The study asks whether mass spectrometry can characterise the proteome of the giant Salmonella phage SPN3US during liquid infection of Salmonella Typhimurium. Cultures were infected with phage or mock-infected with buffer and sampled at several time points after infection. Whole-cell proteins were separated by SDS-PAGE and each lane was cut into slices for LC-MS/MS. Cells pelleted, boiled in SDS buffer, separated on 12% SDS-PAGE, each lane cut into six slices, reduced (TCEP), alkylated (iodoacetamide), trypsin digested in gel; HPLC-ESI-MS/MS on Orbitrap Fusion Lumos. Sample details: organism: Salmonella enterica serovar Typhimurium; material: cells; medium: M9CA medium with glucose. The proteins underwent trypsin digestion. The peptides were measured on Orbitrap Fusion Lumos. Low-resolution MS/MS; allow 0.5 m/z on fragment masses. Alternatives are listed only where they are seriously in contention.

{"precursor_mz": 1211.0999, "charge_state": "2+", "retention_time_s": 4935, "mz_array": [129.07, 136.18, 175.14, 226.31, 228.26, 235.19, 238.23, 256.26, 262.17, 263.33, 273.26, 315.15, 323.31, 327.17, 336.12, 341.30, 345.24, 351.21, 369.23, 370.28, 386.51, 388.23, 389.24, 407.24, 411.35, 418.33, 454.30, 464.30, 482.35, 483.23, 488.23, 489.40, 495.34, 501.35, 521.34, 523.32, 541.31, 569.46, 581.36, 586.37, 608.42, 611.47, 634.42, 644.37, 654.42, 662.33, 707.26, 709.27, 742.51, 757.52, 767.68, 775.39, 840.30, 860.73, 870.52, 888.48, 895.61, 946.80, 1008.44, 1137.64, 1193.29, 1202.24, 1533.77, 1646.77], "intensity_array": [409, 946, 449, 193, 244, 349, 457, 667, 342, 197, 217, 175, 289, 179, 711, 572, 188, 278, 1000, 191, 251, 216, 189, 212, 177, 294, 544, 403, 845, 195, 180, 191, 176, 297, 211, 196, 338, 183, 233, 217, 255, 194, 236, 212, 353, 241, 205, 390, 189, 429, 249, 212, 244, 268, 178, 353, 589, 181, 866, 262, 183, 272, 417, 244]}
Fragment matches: 136.18: imm. Y, 175.14: y1, 262.17: y2, 336.12: b3, 407.24: b4, 418.33: y4, 581.36: y5, 644.37: b7-H2O, 662.33: b7, 709.27: y6, 767.68: y14^2+, 775.39: b8, 870.52: b9-H2O, 888.48: b9, 895.61: y8, 1008.44: y9, 1137.64: y10, 1202.24: precursor-H2O^2+, 1533.77: y14, 1646.77: y15
Leading candidate: GDYAPGTILPGEIELGEQYGVSR (confidence 99%)
Chemical formula: C107H165N27O37
Theoretical neutral mass: 2420.1860 Da
Mass error: -0.3 ppm
Explained intensity: 37%
Cleavages seen: 13 of 22
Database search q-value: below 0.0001
Precursor neutral mass: 2420.185 Da
Order taken from the database: G1-Y3, P5-T7, P10-I13, G16-E17, G20-V21